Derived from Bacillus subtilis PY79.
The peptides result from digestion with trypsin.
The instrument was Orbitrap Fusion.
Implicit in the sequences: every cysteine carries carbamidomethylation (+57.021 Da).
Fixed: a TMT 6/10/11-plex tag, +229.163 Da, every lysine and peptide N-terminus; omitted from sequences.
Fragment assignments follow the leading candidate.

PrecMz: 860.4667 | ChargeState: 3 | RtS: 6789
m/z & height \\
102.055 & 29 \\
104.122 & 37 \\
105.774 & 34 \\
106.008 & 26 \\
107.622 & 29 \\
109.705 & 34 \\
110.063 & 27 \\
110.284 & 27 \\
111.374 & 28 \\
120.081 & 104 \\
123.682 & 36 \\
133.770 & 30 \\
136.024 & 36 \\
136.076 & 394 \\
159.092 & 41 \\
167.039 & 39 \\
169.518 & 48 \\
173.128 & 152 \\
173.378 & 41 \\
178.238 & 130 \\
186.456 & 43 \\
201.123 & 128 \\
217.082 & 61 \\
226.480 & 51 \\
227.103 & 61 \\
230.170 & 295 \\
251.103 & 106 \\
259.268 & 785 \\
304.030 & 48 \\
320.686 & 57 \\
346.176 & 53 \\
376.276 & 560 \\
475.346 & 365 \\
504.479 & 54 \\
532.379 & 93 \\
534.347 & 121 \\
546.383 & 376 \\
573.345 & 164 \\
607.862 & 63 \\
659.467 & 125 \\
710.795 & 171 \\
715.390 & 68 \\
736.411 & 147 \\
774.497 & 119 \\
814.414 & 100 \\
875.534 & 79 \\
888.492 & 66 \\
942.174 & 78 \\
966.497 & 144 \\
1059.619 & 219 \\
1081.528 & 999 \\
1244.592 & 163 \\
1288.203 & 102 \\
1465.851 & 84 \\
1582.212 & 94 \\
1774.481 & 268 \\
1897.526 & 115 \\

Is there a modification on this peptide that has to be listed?
No, there is none to report.

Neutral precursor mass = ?
2578.378 Da, obtained as 3 × (m/z − 1.00728).

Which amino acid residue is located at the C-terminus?
The residue is lysine (K).

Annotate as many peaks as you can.
y1 +K 376.28, y2 +V 475.35, y3 +A 546.38, y4 +L 659.47, y5 +D 774.50, y6 +T 875.53, b3 +ITE 573.35, b4 +Y 736.41, b6 +TE 966.50, b7 +D 1081.53, b8 +Y 1244.59, int IS-CO 173.13, int IS 201.12, int TD 217.08, Imm-E 102.06, Imm-F 120.08, Imm-Y 136.08, whole tag 230.17

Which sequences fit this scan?
ITEYTEDYISLFTDLAVK (0.99)